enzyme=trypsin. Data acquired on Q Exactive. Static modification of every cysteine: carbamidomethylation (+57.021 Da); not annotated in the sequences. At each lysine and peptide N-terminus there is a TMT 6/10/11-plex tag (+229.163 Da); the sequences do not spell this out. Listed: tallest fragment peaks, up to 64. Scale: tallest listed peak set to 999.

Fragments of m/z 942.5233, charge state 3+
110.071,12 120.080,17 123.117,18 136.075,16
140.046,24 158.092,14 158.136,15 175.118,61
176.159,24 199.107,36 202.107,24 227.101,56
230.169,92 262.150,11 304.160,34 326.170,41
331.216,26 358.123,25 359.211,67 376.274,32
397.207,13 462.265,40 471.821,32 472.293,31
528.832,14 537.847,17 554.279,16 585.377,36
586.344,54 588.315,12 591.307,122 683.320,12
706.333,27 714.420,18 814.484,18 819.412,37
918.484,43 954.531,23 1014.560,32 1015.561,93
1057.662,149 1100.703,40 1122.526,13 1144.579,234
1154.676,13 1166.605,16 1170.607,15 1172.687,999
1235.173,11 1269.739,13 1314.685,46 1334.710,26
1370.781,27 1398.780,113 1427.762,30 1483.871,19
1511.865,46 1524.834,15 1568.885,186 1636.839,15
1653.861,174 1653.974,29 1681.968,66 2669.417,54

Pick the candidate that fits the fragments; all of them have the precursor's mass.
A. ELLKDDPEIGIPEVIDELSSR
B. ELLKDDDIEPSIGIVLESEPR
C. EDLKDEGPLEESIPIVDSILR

Candidate A, ELLKDDPEIGIPEVIDELSSR. Matching the b and y ions to the spectrum gives 23 for A, 8 for B and 2 for C.

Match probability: 0.99
Annotated peaks: 158.092 y1-NH3; 175.118 y1; 199.107 internal PE-CO; 227.101 internal PE; 230.169 tag ion; 262.150 y2; 326.170 internal PEV; 331.216 a1; 359.211 b1; 397.207 internal PEIG; 462.265 y4; 471.821 b4++; 472.293 b2; 554.279 internal PEVID; 585.377 b3; 588.315 internal KDD; 591.307 y5; 683.320 internal PEVIDE; 706.333 y6; 819.412 y7; 918.484 y8; 954.531 b13++; 1057.662 b5; 1144.579 y10; 1154.676 b6-H2O; 1172.687 b6; 1269.739 b7; 1314.685 y12; 1370.781 a8; 1398.780 b8; 1427.762 y13; 1483.871 a9; 1511.865 b9; 1568.885 b10; 1636.839 y15-NH3; 1653.861 y15; 1653.974 a11; 1681.968 b11